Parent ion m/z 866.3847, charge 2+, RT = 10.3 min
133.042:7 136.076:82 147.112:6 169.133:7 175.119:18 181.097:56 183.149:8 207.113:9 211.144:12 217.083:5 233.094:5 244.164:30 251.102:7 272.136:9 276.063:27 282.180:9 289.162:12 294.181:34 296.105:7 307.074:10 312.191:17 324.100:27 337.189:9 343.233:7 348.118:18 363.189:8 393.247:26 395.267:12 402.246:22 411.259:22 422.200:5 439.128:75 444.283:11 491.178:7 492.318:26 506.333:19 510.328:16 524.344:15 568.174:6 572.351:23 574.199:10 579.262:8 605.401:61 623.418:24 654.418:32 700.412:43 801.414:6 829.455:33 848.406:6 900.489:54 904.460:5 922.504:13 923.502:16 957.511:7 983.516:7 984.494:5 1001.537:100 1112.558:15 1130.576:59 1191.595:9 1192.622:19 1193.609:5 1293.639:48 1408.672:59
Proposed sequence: YC[+57.0215]DYETAEQGLLNR (very high, 99%)
Modified residues: carbamidomethylation on C2
Chemical formula: C73H110N20O27S
Calculated monoisotopic mass: 1730.7570 Da
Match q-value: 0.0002
Observed mass: 1730.755 Da
Peak labels: y1 +R (175.119) | y2 +N (289.162) | y3 +L (402.246) | y5 +GL (572.351) | y6 +Q (700.412) | y7 +E (829.455) | y8 +A (900.489) | y9 +T (1001.537) | y10 +E (1130.576) | y11 +Y (1293.639) | y12 +D (1408.672) | b2 +YC[+57.0215] (324.100) | b3 +D (439.128) | y2-NH3 (272.136) | a2 (296.105) | internal C[+57.0215]D (276.063) | internal C[+57.0215]DYE (568.174) | C(cam) immonium (133.042) | Y immonium (136.076)

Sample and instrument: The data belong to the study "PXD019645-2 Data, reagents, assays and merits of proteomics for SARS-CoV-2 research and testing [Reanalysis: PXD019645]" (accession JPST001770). Proteins were proteolysed with trypsin. MS/MS acquired on Orbitrap Fusion Lumos.